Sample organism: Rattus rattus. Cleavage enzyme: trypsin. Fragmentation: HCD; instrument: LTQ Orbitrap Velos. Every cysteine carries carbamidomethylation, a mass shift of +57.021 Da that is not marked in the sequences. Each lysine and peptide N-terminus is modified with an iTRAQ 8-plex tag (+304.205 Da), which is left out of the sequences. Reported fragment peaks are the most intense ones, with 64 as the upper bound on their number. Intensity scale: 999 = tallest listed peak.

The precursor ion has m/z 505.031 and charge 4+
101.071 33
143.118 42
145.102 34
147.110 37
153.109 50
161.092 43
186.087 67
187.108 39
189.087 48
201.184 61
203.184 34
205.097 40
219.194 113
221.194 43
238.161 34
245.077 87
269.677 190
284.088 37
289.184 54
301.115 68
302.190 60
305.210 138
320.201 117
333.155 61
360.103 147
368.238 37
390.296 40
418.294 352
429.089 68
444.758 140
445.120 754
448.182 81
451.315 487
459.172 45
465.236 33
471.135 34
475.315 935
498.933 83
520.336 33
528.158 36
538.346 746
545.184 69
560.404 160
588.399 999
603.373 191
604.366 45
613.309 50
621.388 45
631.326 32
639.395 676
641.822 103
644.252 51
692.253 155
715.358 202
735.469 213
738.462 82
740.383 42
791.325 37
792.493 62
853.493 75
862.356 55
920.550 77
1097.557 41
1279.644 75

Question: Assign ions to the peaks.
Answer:
b3: 588.399
b2: 475.315
y2: 538.346
y3: 639.395
y1: 451.315
b1: 418.294
b4: 735.469
y10²⁺: 715.358
y2²⁺: 269.677
a3: 560.404
internal DED: 360.103
cleaved tag: 305.210
y3²⁺: 320.201
y9²⁺: 641.822
internal DE: 245.077
y4: 738.462
internal FGQD: 448.182
b6: 920.550
y5: 853.493
b9: 1279.644
internal GQD: 301.115
internal GQ: 186.087
b5: 792.493
internal FGQ: 333.155
y8²⁺: 613.309
internal TS: 189.087
y3-H2O: 621.388
internal DEDV: 459.172
internal TS-CO: 161.092
y7: 1097.557
a1: 390.296
internal FG: 205.097
y2-H2O: 520.336
imm. Q: 101.071

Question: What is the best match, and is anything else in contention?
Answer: IGIFGQDEDVTSK
Posterior probability: 99%